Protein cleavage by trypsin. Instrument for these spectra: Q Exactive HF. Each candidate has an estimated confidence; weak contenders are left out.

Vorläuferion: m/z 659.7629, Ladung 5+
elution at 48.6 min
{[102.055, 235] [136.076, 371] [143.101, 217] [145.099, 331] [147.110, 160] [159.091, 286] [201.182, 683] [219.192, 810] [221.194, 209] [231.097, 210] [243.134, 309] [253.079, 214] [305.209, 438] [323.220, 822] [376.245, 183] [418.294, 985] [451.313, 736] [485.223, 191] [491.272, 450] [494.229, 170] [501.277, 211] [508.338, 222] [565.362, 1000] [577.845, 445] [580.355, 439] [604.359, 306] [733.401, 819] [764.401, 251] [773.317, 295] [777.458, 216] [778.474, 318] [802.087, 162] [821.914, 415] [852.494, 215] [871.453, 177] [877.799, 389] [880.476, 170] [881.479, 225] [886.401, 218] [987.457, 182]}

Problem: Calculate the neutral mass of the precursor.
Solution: The expression (m/z − 1.00728) × 5 evaluates to 3293.778 Da.

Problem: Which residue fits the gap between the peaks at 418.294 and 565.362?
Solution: They sit 147.068 apart, and that matches phenylalanine (F) (residue mass 147.068).

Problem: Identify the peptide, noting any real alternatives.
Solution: [iTRAQ8plex]-LFVGGIK[iTRAQ8plex]DDVDEEDLRETFGK[iTRAQ8plex] [99%]

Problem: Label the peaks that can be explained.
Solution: 451.313 (y1), 508.338 (y2), 577.845 (y7^2+), 764.401 (y10^2+), 821.914 (y11^2+), 871.453 (y12^2+), 802.087 (y15^3+), 877.799 (y18^3+), 418.294 (b1), 565.362 (b2), 778.474 (b5), 777.458 (b9^2+), 102.055 (imm. E)